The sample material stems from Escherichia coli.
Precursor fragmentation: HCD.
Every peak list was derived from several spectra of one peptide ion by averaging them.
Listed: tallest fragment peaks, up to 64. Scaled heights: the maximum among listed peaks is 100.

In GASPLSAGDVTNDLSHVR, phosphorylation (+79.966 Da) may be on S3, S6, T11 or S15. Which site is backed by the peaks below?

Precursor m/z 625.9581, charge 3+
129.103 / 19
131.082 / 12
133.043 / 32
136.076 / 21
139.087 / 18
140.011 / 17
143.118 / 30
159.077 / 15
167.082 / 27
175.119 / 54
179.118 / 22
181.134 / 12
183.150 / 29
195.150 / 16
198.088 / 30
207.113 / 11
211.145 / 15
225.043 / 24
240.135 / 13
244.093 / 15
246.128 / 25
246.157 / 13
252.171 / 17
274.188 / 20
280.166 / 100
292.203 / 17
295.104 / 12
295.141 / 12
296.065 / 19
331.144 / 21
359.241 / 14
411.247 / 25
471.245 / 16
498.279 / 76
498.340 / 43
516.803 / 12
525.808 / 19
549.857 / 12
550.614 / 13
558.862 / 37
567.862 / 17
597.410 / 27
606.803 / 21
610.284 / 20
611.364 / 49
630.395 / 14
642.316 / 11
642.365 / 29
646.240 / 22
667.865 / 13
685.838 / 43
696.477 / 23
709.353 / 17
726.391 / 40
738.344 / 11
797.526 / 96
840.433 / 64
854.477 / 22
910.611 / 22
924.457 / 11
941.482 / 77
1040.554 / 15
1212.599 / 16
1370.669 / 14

The modification sits at S3, so the peptide is GAS(+79.97)PLSAGDVTNDLSHVR. S3, not S6, is consistent with b3 at 296.065, y13++ at 685.838 and y13 at 1370.669. The fragment evidence, y11++ at 606.803, y13++ at 685.838 and y8 at 941.482, agrees with S3 but not with T11. Agreement with y4 at 498.279, y7 at 840.433 and y8 at 941.482 is found for S3 but not for S15.

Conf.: 99%
Fragment matches:
941.48: y8
498.28: y4
840.43: y7
175.12: y1
611.36: y5
685.84: y13++
726.39: y6
198.09: b3-H3PO4
183.15: int(PL-CO)
411.25: y3
606.80: y11++
274.19: y2
296.07: b3
471.25: y8++
1212.60: y11
159.08: int(SA)
1040.55: y9
211.15: int(PL)
244.09: int(AGD)
1370.67: y13
295.14: b4-H3PO4
131.08: int(SA-CO)
924.46: y8-NH3
642.32: y12++
738.34: b9-H3PO4